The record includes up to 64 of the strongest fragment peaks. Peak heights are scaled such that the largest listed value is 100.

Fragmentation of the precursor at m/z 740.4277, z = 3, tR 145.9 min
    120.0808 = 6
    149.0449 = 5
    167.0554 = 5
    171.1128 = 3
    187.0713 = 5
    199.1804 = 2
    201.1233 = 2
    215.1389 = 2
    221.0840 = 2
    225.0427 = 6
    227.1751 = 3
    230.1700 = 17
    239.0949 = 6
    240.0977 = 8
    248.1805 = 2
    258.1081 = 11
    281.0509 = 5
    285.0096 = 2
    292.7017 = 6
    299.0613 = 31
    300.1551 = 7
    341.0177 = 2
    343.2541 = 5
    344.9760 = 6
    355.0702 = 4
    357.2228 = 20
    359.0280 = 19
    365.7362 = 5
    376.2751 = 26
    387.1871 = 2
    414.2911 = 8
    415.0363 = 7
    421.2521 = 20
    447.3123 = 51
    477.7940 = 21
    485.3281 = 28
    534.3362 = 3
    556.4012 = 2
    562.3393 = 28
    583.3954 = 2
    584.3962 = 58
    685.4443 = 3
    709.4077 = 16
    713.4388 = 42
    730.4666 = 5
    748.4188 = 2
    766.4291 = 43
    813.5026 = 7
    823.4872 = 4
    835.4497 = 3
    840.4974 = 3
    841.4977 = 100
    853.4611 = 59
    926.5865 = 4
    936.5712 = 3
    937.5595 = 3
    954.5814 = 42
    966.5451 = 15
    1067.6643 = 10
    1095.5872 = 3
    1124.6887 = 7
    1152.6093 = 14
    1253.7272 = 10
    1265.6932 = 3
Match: [TMT6plex]-LAAVEQLLGEISGFDAK[TMT6plex]
ID confidence: very high
Also possible: none found
Mods: a TMT 6/10/11-plex tag on the N-terminus and a TMT 6/10/11-plex tag on K17
Elemental formula: C95[13C]8H169N21[15N]2O30
Calculated monoisotopic mass: 2218.2615 Da
Error: -0.1 ppm
Backbone bonds with an ion: 16 of 16
Precursor neutral mass: 2218.261 Da
Residues whose order the peaks leave open: none
Fragment assignments: 120.0808 -> immonium F, 171.1128 -> internal-AV, 187.0713 -> internal-GE, 199.1804 -> internal-LL-CO, 201.1233 -> internal-IS, 227.1751 -> internal-LL, 230.1700 -> whole tag, 240.0977 -> internal-EQ-H2O, 258.1081 -> internal-EQ, 300.1551 -> internal-AVE, 343.2541 -> b1, 376.2751 -> y1, 387.1871 -> internal-GEIS, 414.2911 -> b2, 447.3123 -> y2, 485.3281 -> b3, 556.4012 -> a4, 562.3393 -> y3, 584.3962 -> b4, 685.4443 -> a5, 709.4077 -> y4, 713.4388 -> b5, 748.4188 -> y5-H2O, 766.4291 -> y5, 813.5026 -> a6, 823.4872 -> b6-H2O, 835.4497 -> y6-H2O, 841.4977 -> b6, 853.4611 -> y6, 926.5865 -> a7, 936.5712 -> b7-H2O, 937.5595 -> b7-NH3, 954.5814 -> b7, 966.5451 -> y7, 1067.6643 -> b8, 1095.5872 -> y8, 1124.6887 -> b9, 1152.6093 -> y9, 1253.7272 -> b10, 1265.6932 -> y10

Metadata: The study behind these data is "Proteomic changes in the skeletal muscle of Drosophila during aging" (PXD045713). Sample from Drosophila melanogaster. Experimental condition: run type: fraction series; strain: w1118; material: thorax (skeletal muscle), male; mixed conditions: age 1 week and 8 weeks; fraction: 12. Proteins were proteolysed with trypsin. The peptide ions were fragmented by HCD; the mass spectrometer was Orbitrap Fusion.